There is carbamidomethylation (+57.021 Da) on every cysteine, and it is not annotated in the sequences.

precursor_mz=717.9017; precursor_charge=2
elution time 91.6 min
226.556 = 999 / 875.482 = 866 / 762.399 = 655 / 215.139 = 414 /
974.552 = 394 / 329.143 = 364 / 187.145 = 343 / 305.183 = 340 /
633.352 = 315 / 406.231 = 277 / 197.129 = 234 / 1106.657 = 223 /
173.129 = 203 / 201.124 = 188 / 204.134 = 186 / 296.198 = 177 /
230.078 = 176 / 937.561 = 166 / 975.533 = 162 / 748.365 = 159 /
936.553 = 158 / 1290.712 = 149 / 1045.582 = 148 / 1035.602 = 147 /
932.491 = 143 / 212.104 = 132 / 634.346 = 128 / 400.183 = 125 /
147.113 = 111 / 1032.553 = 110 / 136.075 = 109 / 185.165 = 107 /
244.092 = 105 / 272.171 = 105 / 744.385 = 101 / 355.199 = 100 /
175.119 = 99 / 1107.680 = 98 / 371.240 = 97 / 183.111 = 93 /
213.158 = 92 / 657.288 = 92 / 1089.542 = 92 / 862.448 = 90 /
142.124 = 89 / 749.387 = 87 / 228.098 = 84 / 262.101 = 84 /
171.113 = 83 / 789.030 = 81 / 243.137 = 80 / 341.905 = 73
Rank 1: NDVAVTVVTTIFR, probability 90%
Modifications: none
Elemental formula: C64H107N17O20
Error: +0.7 ppm
Intensity explained: 13%
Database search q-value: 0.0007
Measured neutral mass: 1433.789 Da
Residues whose order the peaks leave open: N1-D2, T6-F12
Assignments: 329.143 [b3]; 1106.657 [y10]; 230.078 [b2]; 937.561 [y8 13C]; 936.553 [y8]; 400.183 [b4]; 175.119 [y1]

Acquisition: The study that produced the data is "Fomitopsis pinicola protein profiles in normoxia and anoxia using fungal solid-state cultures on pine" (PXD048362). Source organism: Fomitopsis pinicola. Digested with trypsin. Instrument: Orbitrap Exploris 480.